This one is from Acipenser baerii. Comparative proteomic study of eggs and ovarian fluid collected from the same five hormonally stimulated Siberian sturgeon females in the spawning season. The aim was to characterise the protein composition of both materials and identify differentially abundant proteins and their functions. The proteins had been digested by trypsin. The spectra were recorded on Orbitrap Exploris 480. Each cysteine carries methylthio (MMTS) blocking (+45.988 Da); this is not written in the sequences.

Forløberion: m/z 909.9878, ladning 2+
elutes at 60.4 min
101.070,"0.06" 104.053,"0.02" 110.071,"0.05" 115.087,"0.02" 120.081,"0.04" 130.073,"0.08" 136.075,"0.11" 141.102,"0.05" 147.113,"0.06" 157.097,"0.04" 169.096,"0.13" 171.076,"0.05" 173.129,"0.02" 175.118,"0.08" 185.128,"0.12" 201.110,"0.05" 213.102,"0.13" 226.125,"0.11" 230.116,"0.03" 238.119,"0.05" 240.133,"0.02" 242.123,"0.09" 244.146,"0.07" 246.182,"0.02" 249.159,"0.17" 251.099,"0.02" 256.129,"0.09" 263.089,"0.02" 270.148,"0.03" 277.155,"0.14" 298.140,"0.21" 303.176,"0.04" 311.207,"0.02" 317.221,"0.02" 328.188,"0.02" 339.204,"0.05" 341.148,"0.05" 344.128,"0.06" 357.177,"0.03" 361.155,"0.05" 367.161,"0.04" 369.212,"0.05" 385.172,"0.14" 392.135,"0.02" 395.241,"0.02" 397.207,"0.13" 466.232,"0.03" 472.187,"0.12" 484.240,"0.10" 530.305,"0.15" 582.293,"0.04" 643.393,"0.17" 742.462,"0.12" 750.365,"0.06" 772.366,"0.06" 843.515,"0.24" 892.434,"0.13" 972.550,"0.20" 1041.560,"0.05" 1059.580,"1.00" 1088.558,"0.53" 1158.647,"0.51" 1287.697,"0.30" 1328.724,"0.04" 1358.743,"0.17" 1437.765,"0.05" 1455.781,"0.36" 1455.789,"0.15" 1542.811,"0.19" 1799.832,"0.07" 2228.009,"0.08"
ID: IYSPAEVSETVINIQR
ID confidence: secure
Modifications: none | Molecular formula: C80H131N21O27 | Calculated mass: 1817.9523 Da | Precursor error: +4.8 ppm | Intensity explained: 64% | Backbone bonds with an ion: 13 of 15 | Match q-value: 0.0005 | Precursor neutral mass: 1817.961 Da | Stretches of unproven order: I1-Y2, N13-I14
Assignments:
101.070 imm(Q)
136.075 imm(Y)
141.102 int PA-CO
169.096 int PA
175.118 y1+
238.119 int SPA-H2O
249.159 a2+
256.129 int SPA
277.155 b2+
298.140 int PAE
303.176 y2+
385.172 int SPAE
397.207 int PAEV
484.240 int PAEVS
530.305 y4+
643.393 y5+
742.462 y6+
843.515 y7+
972.550 y8+
1041.560 y9-H2O+
1059.580 y9+
1158.647 y10+
1287.697 y11+
1358.743 y12+
1437.765 y13-H2O+
1455.781 y13+
1542.811 y14+